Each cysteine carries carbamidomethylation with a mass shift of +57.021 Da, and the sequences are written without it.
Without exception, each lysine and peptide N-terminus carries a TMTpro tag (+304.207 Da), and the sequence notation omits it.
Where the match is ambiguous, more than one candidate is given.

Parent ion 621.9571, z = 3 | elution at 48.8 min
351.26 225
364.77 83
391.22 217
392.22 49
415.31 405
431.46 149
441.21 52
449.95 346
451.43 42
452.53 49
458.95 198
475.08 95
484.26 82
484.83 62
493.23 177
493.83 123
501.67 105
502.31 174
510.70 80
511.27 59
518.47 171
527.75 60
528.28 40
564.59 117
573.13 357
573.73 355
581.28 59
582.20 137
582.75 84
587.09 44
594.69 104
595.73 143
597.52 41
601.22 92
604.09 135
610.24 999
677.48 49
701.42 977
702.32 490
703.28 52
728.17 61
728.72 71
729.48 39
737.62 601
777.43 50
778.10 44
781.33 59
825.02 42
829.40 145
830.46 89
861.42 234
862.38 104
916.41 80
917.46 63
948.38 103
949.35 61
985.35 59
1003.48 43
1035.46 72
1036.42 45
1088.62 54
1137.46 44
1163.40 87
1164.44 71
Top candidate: M[Oxidation]EFTSSCPNVSER
Confidence: very high
Mods: oxidation on M1
Molecular formula: C70[13C]7H123N19[15N]2O28S2
Calculated mass: 1862.8463 Da
Explained intensity: 57%
Protein: Beta-crystallin A1 (Cryba1, P02525)
Species: Mus musculus
Neutral mass: 1862.849 Da
Ions assigned: 351.26 = y6++, 364.77 = b3++, 391.22 = y3, 392.22 = y3 isotope, 415.31 = b4++, 431.46 = y7++, 475.08 = y8++, 493.23 = b6-H2O++, 502.31 = b6++, 518.47 = y9++, 573.13 = b7-H2O++, 581.28 = b2, 582.20 = b7++, 701.42 = y6, 702.32 = y6 isotope, 737.62 = b10++, 829.40 = b4, 830.46 = b4 isotope, 861.42 = y7, 862.38 = y7 isotope, 916.41 = b5, 948.38 = y8, 949.35 = y8 isotope, 1003.48 = b6, 1035.46 = y9, 1036.42 = y9 isotope, 1163.40 = b7, 1164.44 = b7 isotope

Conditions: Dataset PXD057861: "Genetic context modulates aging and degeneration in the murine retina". The analysed material came from Mus musculus. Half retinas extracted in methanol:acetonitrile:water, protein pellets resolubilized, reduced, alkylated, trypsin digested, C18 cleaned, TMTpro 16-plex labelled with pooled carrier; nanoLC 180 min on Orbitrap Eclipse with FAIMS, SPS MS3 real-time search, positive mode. Experimental condition: material: retina; mixed conditions: nine mouse strains at 4, 12 and 18 months, both sexes, plus pooled carrier channel. The protease used was trypsin. Spectra were recorded on Orbitrap Eclipse using CID fragmentation. Fragment tolerance: 0.5 m/z.